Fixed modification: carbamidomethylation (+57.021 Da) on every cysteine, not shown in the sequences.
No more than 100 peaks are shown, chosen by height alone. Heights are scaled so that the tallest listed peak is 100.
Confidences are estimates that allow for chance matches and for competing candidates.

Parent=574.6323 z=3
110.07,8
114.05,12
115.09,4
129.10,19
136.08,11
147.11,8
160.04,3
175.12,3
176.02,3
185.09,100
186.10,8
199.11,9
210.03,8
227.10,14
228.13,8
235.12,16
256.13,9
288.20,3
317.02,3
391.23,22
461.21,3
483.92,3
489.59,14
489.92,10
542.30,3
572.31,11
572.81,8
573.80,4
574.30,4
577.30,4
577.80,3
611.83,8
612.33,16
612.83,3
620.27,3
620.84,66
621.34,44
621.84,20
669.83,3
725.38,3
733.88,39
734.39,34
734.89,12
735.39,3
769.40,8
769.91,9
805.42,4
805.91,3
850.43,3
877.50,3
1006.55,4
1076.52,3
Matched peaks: 110.07: imm H, 114.05: b1+, 129.10: y1-H2O+, 147.11: y1+, 185.09: b2+, 186.10: b2+ M+1, 199.11: int. PE-CO, 227.10: int. PE, 228.13: a3+, 235.12: int. PH, 256.13: b3+, 391.23: y3+, 461.21: int. PEPH, 572.31: y9++, 572.81: y9++ M+1, 611.83: y10-H2O++, 612.33: y10-NH3++, 612.83: y10-NH3++ M+1, 620.84: y10++, 621.34: y10++ M+1, 621.84: y10++ M+2, 725.38: y12-NH3++, 733.88: y12++, 734.39: y12++ M+1, 734.89: y12++ M+2, 735.39: y12++ M+3, 769.40: y13++, 1006.55: y8+
Ranking: {"[Acetyl]-AAAPEPHETEKKPFK": 0.99}
PTMs: acetylation on the N-terminus; Chemical formula: C78H120N20O24; Intensity explained: 82%; Bond coverage: 8 of 14; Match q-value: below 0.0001; Protein's organism: Mus musculus; Observed mass: 1720.875 Da; Stretches of unproven order: P4-E5, E8-K12, P13-F14

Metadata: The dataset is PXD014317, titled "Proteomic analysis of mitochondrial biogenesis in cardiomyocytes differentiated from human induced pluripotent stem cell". Species listed for the study: Homo sapiens and Mus musculus. Sample details: material: heart; time: adult (90 days); extract: mitochondria-enriched protein extract. The protease here was trypsin. Instrument of acquisition: Q Exactive.